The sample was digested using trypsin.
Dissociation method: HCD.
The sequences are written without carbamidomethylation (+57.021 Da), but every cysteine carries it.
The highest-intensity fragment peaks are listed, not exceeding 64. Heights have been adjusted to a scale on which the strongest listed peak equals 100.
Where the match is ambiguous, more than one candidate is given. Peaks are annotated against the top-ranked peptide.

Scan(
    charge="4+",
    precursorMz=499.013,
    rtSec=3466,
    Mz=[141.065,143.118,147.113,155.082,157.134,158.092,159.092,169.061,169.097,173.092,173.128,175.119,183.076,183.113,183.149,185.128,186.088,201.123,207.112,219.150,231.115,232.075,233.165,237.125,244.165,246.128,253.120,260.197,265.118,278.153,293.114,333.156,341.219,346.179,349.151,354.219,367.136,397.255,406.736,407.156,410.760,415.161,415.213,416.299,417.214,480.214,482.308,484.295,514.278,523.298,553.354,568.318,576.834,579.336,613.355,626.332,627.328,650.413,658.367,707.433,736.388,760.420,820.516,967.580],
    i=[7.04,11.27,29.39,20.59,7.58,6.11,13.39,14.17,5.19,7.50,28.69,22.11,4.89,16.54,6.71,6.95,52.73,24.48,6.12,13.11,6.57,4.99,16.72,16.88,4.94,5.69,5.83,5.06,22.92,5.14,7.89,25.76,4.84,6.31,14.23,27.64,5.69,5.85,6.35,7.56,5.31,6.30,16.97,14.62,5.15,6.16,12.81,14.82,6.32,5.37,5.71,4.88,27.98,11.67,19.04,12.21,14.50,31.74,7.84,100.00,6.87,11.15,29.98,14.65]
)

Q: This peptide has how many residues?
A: Residues: 17.

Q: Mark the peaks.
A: y6 = 707.433, int(NA) = 186.088, y5 = 650.413, y7 = 820.516, y1 = 147.113, a2 = 173.128, y10++ = 576.834, y6++ = 354.219, int(GQF) = 333.156, b2 = 201.123, int(TY) = 265.118, int(GP) = 155.082, int(TY-CO) = 237.125, b2-H2O = 183.113, y8++ = 484.295, y8 = 967.580, y3 = 416.299, int(NAY) = 349.151, int(YE) = 293.114, y11++ = 658.367, int(YEN) = 407.156, b3-H2O = 346.179, int(NA-CO) = 158.092, y4 = 553.354, y7++ = 410.760, y2 = 260.197, y10-NH3++ = 568.318

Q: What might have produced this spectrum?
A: VTYENAYGQFIGPHRIK (99%)

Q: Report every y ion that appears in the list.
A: y1, y2, y3, y4, y5, y6, y7, y8, y10 and y11.

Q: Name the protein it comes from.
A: Thioredoxin reductase 1, cytoplasmic (TXNRD1, A0A9L0S254), residues 239 to 255; the same sequence is also encoded elsewhere (other genes: 1).

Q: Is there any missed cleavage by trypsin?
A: Yes: after R15 (1 in all).